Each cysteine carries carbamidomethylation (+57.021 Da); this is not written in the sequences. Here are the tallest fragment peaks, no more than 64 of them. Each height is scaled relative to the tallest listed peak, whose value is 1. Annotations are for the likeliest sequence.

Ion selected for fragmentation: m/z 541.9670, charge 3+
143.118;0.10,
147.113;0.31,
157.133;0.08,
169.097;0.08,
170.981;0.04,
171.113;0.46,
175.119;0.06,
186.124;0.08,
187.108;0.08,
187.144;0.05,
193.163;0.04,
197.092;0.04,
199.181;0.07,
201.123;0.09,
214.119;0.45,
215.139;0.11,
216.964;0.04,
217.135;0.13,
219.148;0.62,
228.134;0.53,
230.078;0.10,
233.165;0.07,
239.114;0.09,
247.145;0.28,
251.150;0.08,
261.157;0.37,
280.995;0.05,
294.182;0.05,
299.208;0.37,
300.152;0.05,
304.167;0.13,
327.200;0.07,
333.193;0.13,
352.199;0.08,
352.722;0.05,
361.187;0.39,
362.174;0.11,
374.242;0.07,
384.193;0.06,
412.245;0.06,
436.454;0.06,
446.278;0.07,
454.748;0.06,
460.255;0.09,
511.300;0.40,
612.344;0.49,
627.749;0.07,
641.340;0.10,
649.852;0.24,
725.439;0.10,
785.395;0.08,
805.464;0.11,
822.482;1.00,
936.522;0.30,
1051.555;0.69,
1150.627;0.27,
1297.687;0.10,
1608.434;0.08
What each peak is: 822.482 (y7); 1051.555 (y9); 219.148 (internal-VF-CO); 228.134 (b3); 612.344 (y5); 171.113 (b2); 214.119 (internal-GGV); 511.300 (y4); 361.187 (internal-GGVF); 261.157 (y2); 299.208 (a4); 147.113 (y1); 936.522 (y8); 247.145 (internal-VF); 1150.627 (y10); 304.167 (internal-GVF); 805.464 (y7-NH3); 215.139 (internal-LT); 143.118 (a2); 230.078 (internal-DN); 725.439 (y6); 1297.687 (y11); 460.255 (y8-NH3^2); 239.114 (internal-TH); 785.395 (b8-NH3); 251.150 (internal-HL); 352.199 (internal-LTH); 374.242 (y3); 327.200 (b4); 187.144 (internal-LT-CO)
Plausible peptides: {"IGGVFVDNPLTHLNK": 0.99}
Modifications: none; Cleavages seen: 13 of 14; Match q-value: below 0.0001; From protein: Cholesterol oxidase (B9G79_14780, A0A1Z3NB99); Position in protein: 470-484; Observed mass: 1622.879 Da

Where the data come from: Recorded for this sample: organism: Bdellovibrio bacteriovorus; material: cells; extract: whole cell extract; method: Q Exactive, HCD, 120 min gradient. enzyme=trypsin. Fragmentation by HCD.